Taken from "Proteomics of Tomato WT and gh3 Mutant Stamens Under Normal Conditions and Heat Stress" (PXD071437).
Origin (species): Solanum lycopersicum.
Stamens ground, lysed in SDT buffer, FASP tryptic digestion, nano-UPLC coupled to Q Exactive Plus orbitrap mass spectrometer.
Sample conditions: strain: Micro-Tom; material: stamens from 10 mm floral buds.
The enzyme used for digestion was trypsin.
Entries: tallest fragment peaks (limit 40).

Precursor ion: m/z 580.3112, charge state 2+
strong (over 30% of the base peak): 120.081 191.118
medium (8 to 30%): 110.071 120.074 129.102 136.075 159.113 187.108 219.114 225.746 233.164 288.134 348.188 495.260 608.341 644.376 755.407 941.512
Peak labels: 348.188 y3 +NSK, 495.260 y4 +F, 608.341 y5 +L, 755.407 y6 +F, 941.512 y8 +SV, 219.114 b2 +AF, 129.102 y1-H2O, 288.134 b3-H2O, 191.118 a2, 159.113 internal SV-CO, 187.108 internal SV, 120.081 immonium F
Best match: AFSVFLFNSK
Match confidence: 65%
Alternatives: AFSVFIFNSK 35%
Mass alone cannot separate the I and L versions.
Measured neutral mass: 1158.608 Da